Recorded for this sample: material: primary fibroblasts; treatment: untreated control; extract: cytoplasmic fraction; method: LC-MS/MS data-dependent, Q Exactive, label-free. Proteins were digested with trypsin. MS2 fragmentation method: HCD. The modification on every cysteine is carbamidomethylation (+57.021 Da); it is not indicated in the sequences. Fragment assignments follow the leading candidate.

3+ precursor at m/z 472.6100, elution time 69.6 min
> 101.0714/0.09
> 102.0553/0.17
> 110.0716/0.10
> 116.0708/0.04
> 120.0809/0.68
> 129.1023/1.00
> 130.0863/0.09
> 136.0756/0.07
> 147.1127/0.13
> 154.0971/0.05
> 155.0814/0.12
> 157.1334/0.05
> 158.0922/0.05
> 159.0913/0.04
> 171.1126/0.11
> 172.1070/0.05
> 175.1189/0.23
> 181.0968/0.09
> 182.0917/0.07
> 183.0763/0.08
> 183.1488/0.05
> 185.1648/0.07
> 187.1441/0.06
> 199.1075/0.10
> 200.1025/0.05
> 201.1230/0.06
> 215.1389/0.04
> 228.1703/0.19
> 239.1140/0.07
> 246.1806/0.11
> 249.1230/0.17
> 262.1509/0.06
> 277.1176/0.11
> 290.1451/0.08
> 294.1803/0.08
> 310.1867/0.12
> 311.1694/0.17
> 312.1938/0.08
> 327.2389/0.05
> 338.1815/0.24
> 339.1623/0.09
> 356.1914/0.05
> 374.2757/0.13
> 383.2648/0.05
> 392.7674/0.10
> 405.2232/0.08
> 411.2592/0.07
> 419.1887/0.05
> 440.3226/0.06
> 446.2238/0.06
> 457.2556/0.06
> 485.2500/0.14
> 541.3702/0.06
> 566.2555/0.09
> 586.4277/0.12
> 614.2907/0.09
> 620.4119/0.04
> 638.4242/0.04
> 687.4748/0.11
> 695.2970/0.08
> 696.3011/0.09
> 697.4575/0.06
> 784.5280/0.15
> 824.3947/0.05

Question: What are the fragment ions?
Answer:
  147.1127 y1
  246.1806 y2
  374.2757 y3
  586.4277 y5
  687.4748 y6
  784.5280 y7
  392.7674 y7++
  200.1025 b2
  356.1914 b4
  129.1023 y1-H2O
  130.0863 y1-NH3
  228.1703 y2-H2O
  182.0917 b2-H2O
  183.0763 b2-NH3
  239.1140 b3-H2O
  338.1815 b4-H2O
  339.1623 b4-NH3
  485.2500 b5-H2O
  614.2907 b6-H2O
  101.0714 a1
  172.1070 a2
  294.1803 int(PTI-H2O)
  312.1938 int(PTI)
  327.2389 int(VKV)
  411.2592 int(PTIV)
  440.3226 int(IVKV)
  638.4242 int(PTIVKV)
  102.0553 imm(E)
  120.0809 imm(F)

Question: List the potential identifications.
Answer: QAGVFEPTIVKVK
Confidence: 90%

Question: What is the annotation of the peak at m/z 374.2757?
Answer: Ion: y3. m/z: 374.2757. Corresponds to the last 3 residues (KVK), charge 1+.

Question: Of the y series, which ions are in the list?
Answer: y1, y2, y3, y5, y6 and y7.